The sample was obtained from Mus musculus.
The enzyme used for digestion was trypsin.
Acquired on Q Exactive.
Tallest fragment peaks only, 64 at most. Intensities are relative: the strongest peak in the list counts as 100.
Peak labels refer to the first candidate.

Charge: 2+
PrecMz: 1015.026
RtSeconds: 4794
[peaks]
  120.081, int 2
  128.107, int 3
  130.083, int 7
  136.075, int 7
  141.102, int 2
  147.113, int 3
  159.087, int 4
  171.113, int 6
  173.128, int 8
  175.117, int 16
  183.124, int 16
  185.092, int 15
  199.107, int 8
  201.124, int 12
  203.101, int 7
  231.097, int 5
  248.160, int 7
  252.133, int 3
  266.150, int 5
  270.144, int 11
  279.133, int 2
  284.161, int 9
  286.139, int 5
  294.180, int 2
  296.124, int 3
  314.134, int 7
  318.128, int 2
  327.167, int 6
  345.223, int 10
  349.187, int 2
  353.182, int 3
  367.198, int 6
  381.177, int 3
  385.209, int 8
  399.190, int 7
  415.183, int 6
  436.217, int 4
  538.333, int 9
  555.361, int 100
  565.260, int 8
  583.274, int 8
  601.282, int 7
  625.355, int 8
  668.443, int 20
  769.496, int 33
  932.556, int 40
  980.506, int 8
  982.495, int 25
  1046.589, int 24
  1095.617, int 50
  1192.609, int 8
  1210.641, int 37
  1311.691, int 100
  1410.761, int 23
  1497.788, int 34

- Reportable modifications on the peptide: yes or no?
  Nope.

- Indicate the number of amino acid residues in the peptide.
  Residues: 18.

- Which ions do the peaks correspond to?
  [(175.12, "y1+ +R"), (345.22, "y3+ +GI"), (555.36, "y5+ +PI"), (668.44, "y6+ +L"), (769.50, "y7+ +T"), (932.56, "y8+ +Y"), (1095.62, "y9+ +Y"), (1210.64, "y10+ +D"), (1311.69, "y11+ +T"), (1410.76, "y12+ +V"), (1497.79, "y13+ +S"), (201.12, "b2+ +VT"), (538.33, "y5-NH3+"), (284.16, "b3-H2O+"), (385.21, "b4-H2O+"), (601.28, "b6-H2O+"), (173.13, "a2+"), (171.11, "internal IG"), (185.09, "internal TT-H2O"), (203.10, "internal TT"), (231.10, "internal TE"), (318.13, "internal TES"), (136.08, "imm(Y)")]

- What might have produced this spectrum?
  {"VTTTESVTDYYTLPIGIR": "99%"}
Another precursor seems to contribute: TPAPSPQTSLPNPITYLTK, charge 2, m/z 1013.55; its peaks: y1+ 147.11, b2+ 199.11, y2+ 248.16, b3+ 270.14, b4+ 367.20, y5+ 625.36, b10+ 980.51, y9+ 1046.59